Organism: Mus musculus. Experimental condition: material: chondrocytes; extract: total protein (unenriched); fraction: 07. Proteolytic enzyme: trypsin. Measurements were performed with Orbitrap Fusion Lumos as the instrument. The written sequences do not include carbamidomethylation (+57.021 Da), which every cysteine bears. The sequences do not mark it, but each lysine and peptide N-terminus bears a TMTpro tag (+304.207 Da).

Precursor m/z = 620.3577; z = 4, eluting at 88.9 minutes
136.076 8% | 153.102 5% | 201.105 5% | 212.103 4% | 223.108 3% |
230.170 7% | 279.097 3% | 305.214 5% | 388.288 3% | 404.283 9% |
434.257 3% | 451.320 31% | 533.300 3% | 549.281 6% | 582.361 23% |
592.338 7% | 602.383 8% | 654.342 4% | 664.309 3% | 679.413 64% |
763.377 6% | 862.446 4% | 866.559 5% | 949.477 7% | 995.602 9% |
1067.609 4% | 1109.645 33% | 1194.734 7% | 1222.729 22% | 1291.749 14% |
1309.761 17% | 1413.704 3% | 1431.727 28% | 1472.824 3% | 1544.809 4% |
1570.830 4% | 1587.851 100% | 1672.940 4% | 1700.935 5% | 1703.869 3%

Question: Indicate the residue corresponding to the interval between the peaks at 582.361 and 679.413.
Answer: The two peaks differ by 97.052; this matches proline (P), residue mass 97.053.

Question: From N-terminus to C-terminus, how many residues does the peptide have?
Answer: The peptide is 13 residues long.

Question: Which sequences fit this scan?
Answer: EKENLSYDLVPMK
Reliability: secure, 99%

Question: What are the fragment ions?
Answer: 1587.851 is b8 | 679.413 is y3 | 1109.645 is b4 | 451.320 is y1 | 582.361 is y2 | 1222.729 is b5 | 1309.761 is b6 | 1291.749 is b6-H2O | 995.602 is b3 | 136.076 is imm Y | 1194.734 is a5 | 866.559 is b2 | 1700.935 is b9 | 305.214 is cleaved tag | 1570.830 is b8-NH3 | 1672.940 is a9 | 1472.824 is b7 | 434.257 is b1 | 279.097 is internal YD
Probable second peptide in the scan: VPTPNVSVVDLTCR, charge 3, m/z 621.01; its peaks: 549.281 is y4 | 602.383 is b3 | 664.309 is y5 | 763.377 is y6 | 862.446 is y7 | 949.477 is y8